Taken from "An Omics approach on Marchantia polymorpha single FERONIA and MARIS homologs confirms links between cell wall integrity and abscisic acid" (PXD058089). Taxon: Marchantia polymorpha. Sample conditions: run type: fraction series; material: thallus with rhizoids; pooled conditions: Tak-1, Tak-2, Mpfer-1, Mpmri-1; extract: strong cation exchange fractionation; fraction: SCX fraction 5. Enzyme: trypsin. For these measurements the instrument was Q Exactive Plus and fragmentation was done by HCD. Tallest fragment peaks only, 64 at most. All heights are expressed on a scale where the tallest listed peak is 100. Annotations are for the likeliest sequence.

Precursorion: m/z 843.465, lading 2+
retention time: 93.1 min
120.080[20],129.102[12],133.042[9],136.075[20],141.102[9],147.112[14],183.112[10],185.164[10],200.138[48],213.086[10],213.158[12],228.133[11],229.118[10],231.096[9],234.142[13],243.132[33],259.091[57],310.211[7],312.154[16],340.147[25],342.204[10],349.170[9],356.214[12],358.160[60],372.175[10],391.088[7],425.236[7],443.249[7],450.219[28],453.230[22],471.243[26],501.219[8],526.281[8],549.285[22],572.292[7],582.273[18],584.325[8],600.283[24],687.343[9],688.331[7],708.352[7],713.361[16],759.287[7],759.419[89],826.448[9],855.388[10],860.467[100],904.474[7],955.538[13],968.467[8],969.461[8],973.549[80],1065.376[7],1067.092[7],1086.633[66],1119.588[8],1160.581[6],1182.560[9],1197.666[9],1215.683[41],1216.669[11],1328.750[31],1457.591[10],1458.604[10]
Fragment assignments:
147.112,y1+
234.142,y2+
349.170,y3+
450.219,y4+
549.285,y5+
759.419,y7+
860.467,y8+
973.549,y9+
1086.633,y10+
1215.683,y11+
1328.750,y12+
259.091,b2+
358.160,b3+
471.243,b4+
600.283,b5+
713.361,b6+
826.448,b7+
129.102,y1-H2O+
955.538,y9-H2O+
1197.666,y11-H2O+
340.147,b3-H2O+
453.230,b4-H2O+
582.273,b5-H2O+
231.096,a2+
443.249,a4+
572.292,a5+
185.164,int VL-CO
213.158,int VL
229.118,int EV
243.132,int LE
310.211,int PIV
356.214,int LEL
526.281,int PIVTD
Candidate: EEVLELLTPIVTDSK 99%
Modified residues: none | Elemental formula: C75H128N16O27 | Theoretical neutral mass: 1684.9135 Da | Residues the ladder does not order: P9-I10
Likely interfering peptide: NIC(+57.02)DDVLM(+15.99)DFDALK [z=2] - b2+ 228.133, y6+ 708.352, y7+ 855.388, y8+ 968.467, y10+ 1182.560